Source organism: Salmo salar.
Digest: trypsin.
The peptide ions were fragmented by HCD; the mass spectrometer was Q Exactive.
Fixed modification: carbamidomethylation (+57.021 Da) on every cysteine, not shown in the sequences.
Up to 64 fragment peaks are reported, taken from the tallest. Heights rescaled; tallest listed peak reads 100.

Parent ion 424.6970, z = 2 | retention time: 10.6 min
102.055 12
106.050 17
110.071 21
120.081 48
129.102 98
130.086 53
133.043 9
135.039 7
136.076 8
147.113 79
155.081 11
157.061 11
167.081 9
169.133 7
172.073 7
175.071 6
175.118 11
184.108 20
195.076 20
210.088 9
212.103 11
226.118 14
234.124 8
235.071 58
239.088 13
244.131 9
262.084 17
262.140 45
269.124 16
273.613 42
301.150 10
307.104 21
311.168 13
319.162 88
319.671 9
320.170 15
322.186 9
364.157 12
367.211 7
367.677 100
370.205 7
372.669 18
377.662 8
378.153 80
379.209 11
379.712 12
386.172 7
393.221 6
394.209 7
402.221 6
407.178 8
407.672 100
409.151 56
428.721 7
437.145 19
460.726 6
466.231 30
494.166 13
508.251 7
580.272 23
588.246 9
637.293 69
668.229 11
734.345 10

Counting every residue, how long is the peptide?
8 residues in total.

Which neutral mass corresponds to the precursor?
Neutral mass = 2 × (m/z − 1.00728) = 847.379 Da.

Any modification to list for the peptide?
None.

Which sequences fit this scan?
NPGNFGDK (prob. 99%)

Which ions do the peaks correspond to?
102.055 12 n/a
106.050 17 n/a
110.071 21 n/a
120.081 48 F immonium
129.102 98 y1-H2O
130.086 53 y1-NH3
133.043 9 n/a
135.039 7 n/a
136.076 8 n/a
147.113 79 y1
155.081 11 PG internal
157.061 11 n/a
167.081 9 n/a
169.133 7 n/a
172.073 7 GN internal
175.071 6 n/a
175.118 11 n/a
184.108 20 a2
195.076 20 b2-NH3
210.088 9 n/a
212.103 11 b2
226.118 14 n/a
234.124 8 n/a
235.071 58 n/a
239.088 13 n/a
244.131 9 y2-H2O
262.084 17 n/a
262.140 45 y2
269.124 16 b3
273.613 42 n/a
301.150 10 y3-H2O
307.104 21 n/a
311.168 13 n/a
319.162 88 y3
319.671 9 n/a
320.170 15 n/a
322.186 9 n/a
364.157 12 n/a
367.211 7 n/a
367.677 100 y7²⁺
370.205 7 n/a
372.669 18 n/a
377.662 8 n/a
378.153 80 n/a
379.209 11 n/a
379.712 12 n/a
386.172 7 n/a
393.221 6 n/a
394.209 7 n/a
402.221 6 n/a
407.178 8 n/a
407.672 100 n/a
409.151 56 n/a
428.721 7 n/a
437.145 19 n/a
460.726 6 n/a
466.231 30 y4
494.166 13 n/a
508.251 7 n/a
580.272 23 y5
588.246 9 n/a
637.293 69 y6
668.229 11 n/a
734.345 10 y7

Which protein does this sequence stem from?
Beta-2-microglobulin (B2m, Q9DD37), residues 32 to 39; the same sequence is also encoded elsewhere (other genes: 1).

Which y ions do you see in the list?
y1, y2, y3, y4, y5, y6 and y7.